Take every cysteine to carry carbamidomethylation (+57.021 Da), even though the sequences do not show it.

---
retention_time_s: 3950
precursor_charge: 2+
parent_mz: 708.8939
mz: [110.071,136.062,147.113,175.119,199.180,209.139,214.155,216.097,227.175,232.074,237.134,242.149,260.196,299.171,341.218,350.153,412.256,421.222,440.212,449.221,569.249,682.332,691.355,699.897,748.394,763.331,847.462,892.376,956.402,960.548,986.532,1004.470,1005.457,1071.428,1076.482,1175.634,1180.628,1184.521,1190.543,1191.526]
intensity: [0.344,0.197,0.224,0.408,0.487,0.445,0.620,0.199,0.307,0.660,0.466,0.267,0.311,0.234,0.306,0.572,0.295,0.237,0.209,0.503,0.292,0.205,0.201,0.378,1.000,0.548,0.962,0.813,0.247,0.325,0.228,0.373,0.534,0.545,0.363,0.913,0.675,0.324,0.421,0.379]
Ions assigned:
- 175.119: y1
- 214.155: a2
- 242.149: b2
- 341.218: int(QIV)
- 440.212: b4-NH3
- 748.394: y7
- 847.462: y8
- 960.548: y9
- 1175.634: y11
Interpretation: QISQIVGVNTTTR - strong, 90%
Formula: C59H105N19O21
Precursor mass error: +0.0 ppm
Precursor neutral mass: 1415.773 Da
Order not fixed by the main ion series: Q1-I2, S3-Q4, G7-T12
Another precursor seems to contribute: ACIDNCLACYR [z=2] - b2 232.074, y4 569.249, y5 682.332, y7 956.402, y8 1071.428, y9 1184.521

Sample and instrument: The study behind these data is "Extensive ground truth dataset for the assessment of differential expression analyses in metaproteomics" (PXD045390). The protease used was trypsin. Fragmentation was carried out by HCD, with Orbitrap Exploris 480 as the instrument.